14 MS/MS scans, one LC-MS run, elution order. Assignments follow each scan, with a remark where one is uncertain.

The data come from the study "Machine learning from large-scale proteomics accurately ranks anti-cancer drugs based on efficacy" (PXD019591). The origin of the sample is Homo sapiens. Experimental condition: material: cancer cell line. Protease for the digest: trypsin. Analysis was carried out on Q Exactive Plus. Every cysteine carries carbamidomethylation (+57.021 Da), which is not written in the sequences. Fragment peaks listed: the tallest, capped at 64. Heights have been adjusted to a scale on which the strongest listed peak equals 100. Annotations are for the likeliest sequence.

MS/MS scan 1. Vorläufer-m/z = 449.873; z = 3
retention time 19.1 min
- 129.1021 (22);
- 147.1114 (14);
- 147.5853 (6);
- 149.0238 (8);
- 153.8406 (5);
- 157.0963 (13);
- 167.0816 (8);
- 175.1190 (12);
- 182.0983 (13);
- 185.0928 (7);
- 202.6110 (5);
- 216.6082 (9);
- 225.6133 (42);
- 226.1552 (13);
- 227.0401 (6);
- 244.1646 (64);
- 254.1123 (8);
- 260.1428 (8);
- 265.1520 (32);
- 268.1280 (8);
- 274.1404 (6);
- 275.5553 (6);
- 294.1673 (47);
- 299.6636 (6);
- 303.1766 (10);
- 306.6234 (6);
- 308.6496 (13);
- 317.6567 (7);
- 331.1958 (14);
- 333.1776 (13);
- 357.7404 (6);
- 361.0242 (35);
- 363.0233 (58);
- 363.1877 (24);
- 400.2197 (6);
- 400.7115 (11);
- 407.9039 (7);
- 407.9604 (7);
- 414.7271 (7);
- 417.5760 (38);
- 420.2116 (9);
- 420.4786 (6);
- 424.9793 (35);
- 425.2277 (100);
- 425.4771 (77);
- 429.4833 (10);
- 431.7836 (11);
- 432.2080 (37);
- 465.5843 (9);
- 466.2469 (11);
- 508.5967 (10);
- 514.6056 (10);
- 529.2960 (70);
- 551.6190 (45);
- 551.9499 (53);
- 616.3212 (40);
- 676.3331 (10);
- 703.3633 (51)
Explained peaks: 529.2960: y5, 244.1646: y2, 703.3633: y7, 294.1673: b2, 225.6133: b4-H3PO4^2, 616.3212: y6, 265.1520: y5^2, 363.1877: b3-H3PO4, 129.1021: y1-H2O, 147.1114: y1, 331.1958: y3, 182.0983: b3-H3PO4^2, 157.0963: y3-H2O^2, 226.1552: y2-H2O, 400.7115: y8^2, 317.6567: b6-H3PO4^2, 147.5853: b2^2, 274.1404: b5-H3PO4^2, 299.6636: y6-H2O^2
Proposed peptide: RHS[+79.9663]SPSSPTSPK
How sure: 60%
Other possibilities: RHSS[+79.9663]PSSPTSPK - 35%

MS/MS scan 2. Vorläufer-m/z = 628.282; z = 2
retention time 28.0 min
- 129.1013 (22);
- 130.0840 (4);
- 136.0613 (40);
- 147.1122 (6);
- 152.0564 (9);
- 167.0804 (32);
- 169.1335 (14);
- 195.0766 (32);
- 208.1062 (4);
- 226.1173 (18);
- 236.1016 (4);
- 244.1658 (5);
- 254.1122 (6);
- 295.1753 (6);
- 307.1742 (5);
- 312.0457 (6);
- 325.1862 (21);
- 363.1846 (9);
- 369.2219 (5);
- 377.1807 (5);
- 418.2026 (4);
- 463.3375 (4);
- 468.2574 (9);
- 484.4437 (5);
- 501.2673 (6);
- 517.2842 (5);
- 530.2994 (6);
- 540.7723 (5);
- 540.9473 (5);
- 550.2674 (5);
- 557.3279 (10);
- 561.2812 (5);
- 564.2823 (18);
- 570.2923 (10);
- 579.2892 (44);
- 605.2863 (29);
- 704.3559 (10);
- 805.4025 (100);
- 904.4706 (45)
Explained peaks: 805.4025: y7, 904.4706: y8, 579.2892: parent-H3PO4^2, 605.2863: y5, 129.1013: y1-H2O, 704.3559: y6, 363.1846: y3, 147.1122: y1, 254.1122: b3-H3PO4, 501.2673: y9^2, 130.0840: y1-NH3
Proposed peptide: SS[+79.9663]PVTVNQTDK
How sure: 70%
Other possibilities: S[+79.9663]SPVTVNQTDK - 25%

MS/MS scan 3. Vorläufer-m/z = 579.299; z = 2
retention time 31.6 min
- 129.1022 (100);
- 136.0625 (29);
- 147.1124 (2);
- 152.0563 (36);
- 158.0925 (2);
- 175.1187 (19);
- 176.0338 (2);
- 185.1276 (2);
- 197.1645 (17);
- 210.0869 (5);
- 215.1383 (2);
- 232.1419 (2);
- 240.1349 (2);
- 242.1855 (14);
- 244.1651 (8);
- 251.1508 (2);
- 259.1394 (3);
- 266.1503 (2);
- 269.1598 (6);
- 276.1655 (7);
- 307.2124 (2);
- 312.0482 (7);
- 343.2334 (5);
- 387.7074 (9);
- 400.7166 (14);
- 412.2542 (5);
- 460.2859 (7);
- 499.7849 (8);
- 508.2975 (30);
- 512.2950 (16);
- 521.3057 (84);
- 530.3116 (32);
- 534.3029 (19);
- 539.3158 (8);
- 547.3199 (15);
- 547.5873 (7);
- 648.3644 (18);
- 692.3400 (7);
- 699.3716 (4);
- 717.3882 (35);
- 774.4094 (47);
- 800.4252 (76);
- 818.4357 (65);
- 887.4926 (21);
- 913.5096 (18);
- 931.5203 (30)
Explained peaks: 818.4357: y8-H3PO4, 717.3882: y7-H3PO4, 530.3116: parent-H3PO4^2, 931.5203: y9-H3PO4, 175.1187: y1, 648.3644: y6, 547.3199: y5, 242.1855: b2, 276.1655: y2, 460.2859: y4, 412.2542: b4-H3PO4, 343.2334: b3, 259.1394: y2-NH3, 158.0925: y1-NH3
Proposed peptide: KLTS[+79.9663]TSAITR
How sure: 99%
Other possibilities: none

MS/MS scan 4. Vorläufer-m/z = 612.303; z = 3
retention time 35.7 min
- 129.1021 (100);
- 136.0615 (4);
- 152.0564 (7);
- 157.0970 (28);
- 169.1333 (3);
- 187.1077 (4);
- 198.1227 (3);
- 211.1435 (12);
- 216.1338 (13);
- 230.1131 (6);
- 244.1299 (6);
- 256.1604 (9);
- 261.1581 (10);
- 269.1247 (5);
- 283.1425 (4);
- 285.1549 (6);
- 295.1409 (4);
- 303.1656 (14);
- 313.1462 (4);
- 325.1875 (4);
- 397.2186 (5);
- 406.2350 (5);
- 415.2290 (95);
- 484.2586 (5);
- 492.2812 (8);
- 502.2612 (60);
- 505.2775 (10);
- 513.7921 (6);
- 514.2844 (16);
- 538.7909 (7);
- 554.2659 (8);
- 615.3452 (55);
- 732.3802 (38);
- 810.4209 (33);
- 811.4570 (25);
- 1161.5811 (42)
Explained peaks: 129.1021: a2, 415.2290: y4, 502.2612: y5, 615.3452: y6, 157.0970: b2, 303.1656: internal SSK, 216.1338: internal SK, 261.1581: y2, 244.1299: y2-NH3, 285.1549: internal SSK-H2O, 397.2186: y4-H2O, 406.2350: y8^2, 269.1247: internal PGN, 325.1875: b4-H2O, 187.1077: internal VS, 198.1227: internal SK-H2O
Proposed peptide: VGVSSKPDSS[+79.9663]PVLSPGNK
How sure: 50%
Other possibilities: VGVS[+79.9663]SKPDSSPVLSPGNK - 15%; VGVSS[+79.9663]KPDSSPVLSPGNK - 15%; VGVSSKPDS[+79.9663]SPVLSPGNK - 10%

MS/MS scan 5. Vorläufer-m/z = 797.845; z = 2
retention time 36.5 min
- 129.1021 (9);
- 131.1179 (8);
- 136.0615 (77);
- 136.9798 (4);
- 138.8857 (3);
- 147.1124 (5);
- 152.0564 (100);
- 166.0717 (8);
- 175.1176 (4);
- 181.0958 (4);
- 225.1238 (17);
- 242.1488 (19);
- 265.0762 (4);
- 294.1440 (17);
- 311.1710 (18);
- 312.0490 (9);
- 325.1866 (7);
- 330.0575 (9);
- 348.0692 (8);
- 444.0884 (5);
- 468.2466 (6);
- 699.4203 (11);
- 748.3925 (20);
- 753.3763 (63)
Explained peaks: 753.3763: y7, 242.1488: b2, 311.1710: b3-H2O, 225.1238: b2-NH3, 129.1021: y1-H2O, 468.2466: y4, 147.1124: y1
Proposed peptide: LQSAGS[+79.9663]AM[+15.9949]PTSSSFK
How sure: 50%
Other possibilities: LQS[+79.9663]AGSAM[+15.9949]PTSSSFK - 35%

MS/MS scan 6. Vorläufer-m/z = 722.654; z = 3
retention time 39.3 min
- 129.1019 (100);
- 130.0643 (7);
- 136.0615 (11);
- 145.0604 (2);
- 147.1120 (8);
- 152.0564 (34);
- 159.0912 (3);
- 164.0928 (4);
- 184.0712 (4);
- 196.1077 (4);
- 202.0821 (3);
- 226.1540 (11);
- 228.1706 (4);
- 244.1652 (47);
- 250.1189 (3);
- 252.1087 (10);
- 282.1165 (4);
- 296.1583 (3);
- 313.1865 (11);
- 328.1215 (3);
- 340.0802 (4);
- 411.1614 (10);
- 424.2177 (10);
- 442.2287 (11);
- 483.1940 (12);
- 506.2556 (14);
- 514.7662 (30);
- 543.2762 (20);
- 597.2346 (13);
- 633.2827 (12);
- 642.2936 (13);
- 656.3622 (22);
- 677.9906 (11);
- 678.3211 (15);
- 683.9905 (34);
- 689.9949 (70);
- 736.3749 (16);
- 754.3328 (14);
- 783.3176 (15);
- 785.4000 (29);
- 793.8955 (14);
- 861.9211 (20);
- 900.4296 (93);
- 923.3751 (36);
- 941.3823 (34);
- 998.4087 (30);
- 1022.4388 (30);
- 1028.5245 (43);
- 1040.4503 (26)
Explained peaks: 129.1019: y1-H2O, 900.4296: y8-H3PO4, 689.9949: parent-H3PO4^3, 244.1652: y2, 1028.5245: y9-H3PO4, 923.3751: b10-H2O, 941.3823: b10, 998.4087: y8, 514.7662: y9-H3PO4^2, 1022.4388: b11-H2O, 785.4000: y7-H3PO4, 1040.4503: b11, 656.3622: y6-H3PO4, 543.2762: y5-H3PO4, 861.9211: y15-H3PO4^2, 736.3749: y13-H3PO4^2, 783.3176: b8, 754.3328: y6, 642.2936: b13^2, 597.2346: b7, 483.1940: b6, 633.2827: b13-H2O^2, 313.1865: y3-H3PO4, 226.1540: y2-H2O, 442.2287: y4-H3PO4, 252.1087: internal HN, 411.1614: y3, 147.1120: y1, 282.1165: internal GSH, 228.1706: internal VK, 184.0712: b3-H2O, 202.0821: b3, 328.1215: b5-H2O, 159.0912: immonium W, 145.0604: internal GS
Proposed peptide: GGSGSHNWGTVKDELTES[+79.9663]PK
How sure: 99%
Other possibilities: none

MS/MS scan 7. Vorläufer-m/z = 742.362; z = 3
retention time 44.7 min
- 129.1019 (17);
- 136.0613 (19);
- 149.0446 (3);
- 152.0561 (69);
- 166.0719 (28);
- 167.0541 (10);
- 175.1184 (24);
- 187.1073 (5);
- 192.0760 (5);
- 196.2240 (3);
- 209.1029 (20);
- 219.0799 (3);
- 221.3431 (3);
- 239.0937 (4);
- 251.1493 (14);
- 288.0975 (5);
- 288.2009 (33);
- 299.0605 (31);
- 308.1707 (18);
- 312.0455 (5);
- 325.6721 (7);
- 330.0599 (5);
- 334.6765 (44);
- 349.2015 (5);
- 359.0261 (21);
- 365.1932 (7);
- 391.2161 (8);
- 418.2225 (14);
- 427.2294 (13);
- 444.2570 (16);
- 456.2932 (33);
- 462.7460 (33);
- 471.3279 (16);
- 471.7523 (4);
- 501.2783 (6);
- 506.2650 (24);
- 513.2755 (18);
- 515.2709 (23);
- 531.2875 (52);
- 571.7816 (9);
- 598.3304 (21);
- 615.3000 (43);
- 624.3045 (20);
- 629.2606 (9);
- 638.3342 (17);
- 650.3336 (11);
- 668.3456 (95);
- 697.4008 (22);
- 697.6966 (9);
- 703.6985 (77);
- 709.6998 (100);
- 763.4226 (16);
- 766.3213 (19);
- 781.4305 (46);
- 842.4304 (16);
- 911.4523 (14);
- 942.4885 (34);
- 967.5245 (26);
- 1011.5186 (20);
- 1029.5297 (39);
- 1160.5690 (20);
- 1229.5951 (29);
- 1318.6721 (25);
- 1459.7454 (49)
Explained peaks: 709.6998: parent-H3PO4^3, 668.3456: y6-H3PO4, 531.2875: y5-H3PO4, 1459.7454: b15, 781.4305: y7-H3PO4, 334.6765: y6-H3PO4^2, 615.3000: b13-H2O^2, 1029.5297: b11, 942.4885: b10, 288.2009: y2, 462.7460: b10-H2O^2, 1229.5951: b13-H2O, 967.5245: y9-H3PO4, 506.2650: b11-H2O^2, 175.1184: y1, 515.2709: b11^2, 697.4008: b7, 598.3304: b6, 1011.5186: b11-H2O, 1160.5690: b12, 624.3045: b13^2, 766.3213: y6, 842.4304: b17^2, 444.2570: y4-H3PO4, 251.1493: internal LH, 427.2294: b9-H2O^2, 629.2606: y5, 571.7816: b12-H2O^2, 391.2161: y7-H3PO4^2, 349.2015: b7^2, 187.1073: internal SV, 471.7523: b10^2, 219.0799: internal SM
Proposed peptide: RPGTSVVSSASMSVLHSSS[+79.9663]LR
How sure: 70%
Other possibilities: RPGTSVVSSASMSVLHSS[+79.9663]SLR - 30%

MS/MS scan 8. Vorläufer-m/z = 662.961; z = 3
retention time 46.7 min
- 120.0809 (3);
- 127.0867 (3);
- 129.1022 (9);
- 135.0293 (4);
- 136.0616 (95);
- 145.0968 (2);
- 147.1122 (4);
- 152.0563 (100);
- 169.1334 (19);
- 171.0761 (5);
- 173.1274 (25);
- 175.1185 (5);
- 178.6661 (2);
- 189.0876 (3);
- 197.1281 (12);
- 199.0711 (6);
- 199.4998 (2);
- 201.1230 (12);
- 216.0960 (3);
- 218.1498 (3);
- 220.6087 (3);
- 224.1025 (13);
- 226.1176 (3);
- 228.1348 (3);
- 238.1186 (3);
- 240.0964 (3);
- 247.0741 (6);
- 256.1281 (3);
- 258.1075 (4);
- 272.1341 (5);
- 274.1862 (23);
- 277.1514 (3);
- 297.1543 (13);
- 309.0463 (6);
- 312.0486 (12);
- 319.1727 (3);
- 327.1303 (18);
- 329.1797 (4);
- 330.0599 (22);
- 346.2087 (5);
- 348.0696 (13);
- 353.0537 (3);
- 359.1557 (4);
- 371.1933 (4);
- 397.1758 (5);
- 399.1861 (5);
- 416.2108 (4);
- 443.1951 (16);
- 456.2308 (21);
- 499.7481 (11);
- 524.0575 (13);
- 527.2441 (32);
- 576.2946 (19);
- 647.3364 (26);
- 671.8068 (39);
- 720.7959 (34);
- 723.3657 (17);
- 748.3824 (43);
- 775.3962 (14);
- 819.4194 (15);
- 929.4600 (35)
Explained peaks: 748.3824: y7, 527.2441: b5-H3PO4, 647.3364: y6, 173.1274: a2, 576.2946: y5, 723.3657: b7-H3PO4, 443.1951: internal PVMD, 819.4194: y8, 201.1230: b2, 129.1022: y1-H2O, 346.2087: y3, 399.1861: b4-H3PO4, 359.1557: internal TEQ, 329.1797: y3-NH3, 147.1122: y1, 218.1498: y2
Proposed peptide: SLS[+79.9663]EQPVMDTATATEQAK
How sure: 80%
Other possibilities: S[+79.9663]LSEQPVMDTATATEQAK - 15%

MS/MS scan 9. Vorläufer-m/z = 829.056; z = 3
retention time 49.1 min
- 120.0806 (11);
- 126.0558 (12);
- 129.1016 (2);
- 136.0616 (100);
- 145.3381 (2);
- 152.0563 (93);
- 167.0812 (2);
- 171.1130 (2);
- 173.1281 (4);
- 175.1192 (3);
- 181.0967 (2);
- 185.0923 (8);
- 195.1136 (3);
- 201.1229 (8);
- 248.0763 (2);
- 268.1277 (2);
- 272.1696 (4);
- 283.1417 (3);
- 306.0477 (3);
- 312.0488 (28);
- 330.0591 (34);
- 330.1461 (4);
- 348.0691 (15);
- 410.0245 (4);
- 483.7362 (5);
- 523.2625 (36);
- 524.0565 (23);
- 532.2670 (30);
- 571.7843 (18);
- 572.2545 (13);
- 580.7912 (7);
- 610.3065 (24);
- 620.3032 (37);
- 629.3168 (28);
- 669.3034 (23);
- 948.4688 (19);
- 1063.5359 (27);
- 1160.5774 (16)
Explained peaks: 620.3032: y12-H2O^2, 523.2625: y10-H2O^2, 532.2670: y10^2, 629.3168: y12^2, 1063.5359: y10, 610.3065: y5, 948.4688: y9-H2O, 571.7843: y11-H2O^2, 1160.5774: y11, 120.0806: immonium F, 580.7912: y11^2, 483.7362: y9^2, 330.1461: internal PMT, 175.1192: y1
Proposed peptide: IPMTPTSSFVS[+79.9663]PPPPTASPHSNR
How sure: 65%
Other possibilities: IPMT[+79.9663]PTSSFVSPPPPTASPHSNR - 10%; something unlisted - 25%

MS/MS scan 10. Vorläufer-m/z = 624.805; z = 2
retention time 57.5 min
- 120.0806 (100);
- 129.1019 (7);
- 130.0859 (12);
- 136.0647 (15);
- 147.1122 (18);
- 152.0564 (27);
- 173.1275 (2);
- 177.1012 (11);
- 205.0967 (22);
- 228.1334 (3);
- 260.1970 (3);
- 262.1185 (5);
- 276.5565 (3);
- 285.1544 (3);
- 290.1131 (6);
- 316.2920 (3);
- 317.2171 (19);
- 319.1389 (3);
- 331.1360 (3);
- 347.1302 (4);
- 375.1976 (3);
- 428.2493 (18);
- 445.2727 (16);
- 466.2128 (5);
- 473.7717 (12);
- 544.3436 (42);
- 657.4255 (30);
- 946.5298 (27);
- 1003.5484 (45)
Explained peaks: 120.0806: immonium F, 1003.5484: y10-H3PO4, 544.3436: y5, 657.4255: y6, 946.5298: y9-H3PO4, 205.0967: b2, 317.2171: y3, 428.2493: y4-NH3, 147.1122: y1, 445.2727: y4, 473.7717: y9-H3PO4^2, 130.0859: y1-NH3, 177.1012: a2, 129.1019: y1-H2O, 262.1185: b3, 285.1544: internal VQG, 228.1334: internal VQ, 260.1970: y2, 331.1360: b4-H3PO4
Proposed peptide: FGGS[+79.9663]YIVQGLK
How sure: 99%
Other possibilities: none

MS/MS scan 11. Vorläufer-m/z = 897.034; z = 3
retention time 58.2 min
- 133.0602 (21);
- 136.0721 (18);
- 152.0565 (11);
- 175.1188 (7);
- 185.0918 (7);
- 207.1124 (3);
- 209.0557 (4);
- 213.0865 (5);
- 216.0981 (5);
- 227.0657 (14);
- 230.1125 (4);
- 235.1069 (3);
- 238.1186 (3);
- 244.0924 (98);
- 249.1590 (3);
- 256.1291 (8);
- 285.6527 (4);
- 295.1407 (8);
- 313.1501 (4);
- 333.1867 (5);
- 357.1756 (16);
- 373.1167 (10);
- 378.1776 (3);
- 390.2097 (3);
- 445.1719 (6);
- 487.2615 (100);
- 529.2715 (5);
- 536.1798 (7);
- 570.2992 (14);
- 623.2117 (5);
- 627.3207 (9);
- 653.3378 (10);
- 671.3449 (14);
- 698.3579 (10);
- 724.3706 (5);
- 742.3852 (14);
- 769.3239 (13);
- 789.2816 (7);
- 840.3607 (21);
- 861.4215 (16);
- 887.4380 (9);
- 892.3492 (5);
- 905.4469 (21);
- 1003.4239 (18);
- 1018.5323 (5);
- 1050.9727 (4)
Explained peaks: 487.2615: y5, 244.0924: b2, 905.4469: y9-H3PO4, 840.3607: y8, 1003.4239: y9, 357.1756: b3, 742.3852: y8-H3PO4, 570.2992: y6-H3PO4, 227.0657: b2-NH3, 671.3449: y7-H3PO4, 769.3239: y7, 373.1167: internal PDC, 185.0918: internal PD-CO, 536.1798: internal PDCY, 175.1188: y1, 216.0981: a2, 1018.5323: y10-H3PO4, 892.3492: b7, 623.2117: internal PDCYS, 333.1867: y3, 213.0865: internal PD, 313.1501: internal PGGT, 285.6527: y6-H3PO4^2, 390.2097: y4, 235.1069: internal YA, 207.1124: internal YA-CO
Proposed peptide: DQLPDCYSTT[+79.9663]PGGTLYATT[+79.9663]PGGTR
How sure: 65%
Other possibilities: DQLPDCYST[+79.9663]TPGGTLYATT[+79.9663]PGGTR - 15%; DQLPDCYS[+79.9663]TTPGGTLYATT[+79.9663]PGGTR - 15%

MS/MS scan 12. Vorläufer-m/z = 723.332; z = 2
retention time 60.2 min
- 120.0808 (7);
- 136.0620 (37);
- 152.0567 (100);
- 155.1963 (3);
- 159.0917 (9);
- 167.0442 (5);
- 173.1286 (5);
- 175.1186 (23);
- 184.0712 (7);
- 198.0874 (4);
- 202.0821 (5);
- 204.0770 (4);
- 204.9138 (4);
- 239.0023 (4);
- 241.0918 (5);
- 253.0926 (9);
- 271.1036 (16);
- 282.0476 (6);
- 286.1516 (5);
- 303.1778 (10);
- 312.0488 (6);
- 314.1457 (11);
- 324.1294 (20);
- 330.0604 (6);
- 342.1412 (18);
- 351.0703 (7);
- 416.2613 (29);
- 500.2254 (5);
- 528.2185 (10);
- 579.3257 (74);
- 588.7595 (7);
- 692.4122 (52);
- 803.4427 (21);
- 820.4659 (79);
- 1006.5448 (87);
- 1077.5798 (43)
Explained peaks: 1006.5448: y7, 820.4659: y6, 579.3257: y4, 692.4122: y5, 1077.5798: y8, 416.2613: y3, 175.1186: y1, 803.4427: y6-NH3, 342.1412: b4-H3PO4, 271.1036: b3-H3PO4, 303.1778: y2, 528.2185: b5-H3PO4, 159.0917: immonium W, 351.0703: b3-H2O, 184.0712: b2-H3PO4, 282.0476: b2, 202.0821: internal NS, 286.1516: y2-NH3
Proposed peptide: S[+79.9663]NSAWQIYLQR
How sure: 85%
Other possibilities: SNS[+79.9663]AWQIYLQR - 15%

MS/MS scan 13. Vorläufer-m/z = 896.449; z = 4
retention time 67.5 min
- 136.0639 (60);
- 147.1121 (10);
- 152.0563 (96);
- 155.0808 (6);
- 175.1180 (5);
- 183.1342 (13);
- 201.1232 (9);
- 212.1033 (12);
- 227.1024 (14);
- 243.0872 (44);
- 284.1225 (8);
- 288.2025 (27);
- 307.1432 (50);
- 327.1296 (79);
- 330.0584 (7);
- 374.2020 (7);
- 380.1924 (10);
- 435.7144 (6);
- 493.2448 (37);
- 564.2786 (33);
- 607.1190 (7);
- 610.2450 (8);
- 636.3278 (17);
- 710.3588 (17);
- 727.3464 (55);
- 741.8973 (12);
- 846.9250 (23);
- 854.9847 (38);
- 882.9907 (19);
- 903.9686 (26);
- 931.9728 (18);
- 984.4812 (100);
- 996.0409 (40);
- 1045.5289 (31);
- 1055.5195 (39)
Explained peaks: 984.4812: y9, 327.1296: internal PND, 727.3464: y6, 307.1432: y2, 996.0409: b19-H3PO4^2, 1055.5195: y10, 493.2448: y4, 564.2786: y5, 846.9250: b15^2, 882.9907: b17-H3PO4^2, 931.9728: b17^2, 636.3278: b12-H3PO4^2, 710.3588: b6, 227.1024: internal EP, 212.1033: internal PN, 380.1924: internal PGPQ, 147.1121: y1, 284.1225: internal EPG, 155.0808: internal PG
Proposed peptide: KMHLAEPGPQS[+79.9663]LPLLLGPEPNDLASGLYASVCK
How sure: 90%
Other possibilities: none

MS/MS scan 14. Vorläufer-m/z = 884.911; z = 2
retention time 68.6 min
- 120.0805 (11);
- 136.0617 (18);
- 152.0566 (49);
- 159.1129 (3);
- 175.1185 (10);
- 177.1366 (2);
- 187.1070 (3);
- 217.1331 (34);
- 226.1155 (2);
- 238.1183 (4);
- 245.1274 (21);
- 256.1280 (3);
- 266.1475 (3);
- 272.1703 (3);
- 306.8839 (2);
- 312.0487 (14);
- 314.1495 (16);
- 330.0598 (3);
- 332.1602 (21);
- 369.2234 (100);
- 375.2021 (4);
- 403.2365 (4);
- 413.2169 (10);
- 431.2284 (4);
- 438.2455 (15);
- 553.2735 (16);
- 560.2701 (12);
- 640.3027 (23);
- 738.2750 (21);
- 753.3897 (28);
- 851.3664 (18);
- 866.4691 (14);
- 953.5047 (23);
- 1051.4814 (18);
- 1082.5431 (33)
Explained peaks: 369.2234: y3, 217.1331: internal PF-CO, 1082.5431: y10-H3PO4, 753.3897: y7-H3PO4, 953.5047: y9-H3PO4, 640.3027: y11^2, 332.1602: internal SPF, 245.1274: internal PF, 738.2750: y6, 1051.4814: y9, 851.3664: y7, 553.2735: y5-H3PO4, 314.1495: internal SPF-H2O, 438.2455: y4-H3PO4, 866.4691: y8-H3PO4, 560.2701: internal PFSVE, 120.0805: immonium F, 175.1185: y1, 431.2284: internal PFSV, 238.1183: b3-H2O, 256.1280: b3, 272.1703: y2, 159.1129: internal SV-CO, 187.1070: internal SV
Proposed peptide: ASPFSVESLLSDS[+79.9663]PPR
How sure: 99%
Other possibilities: none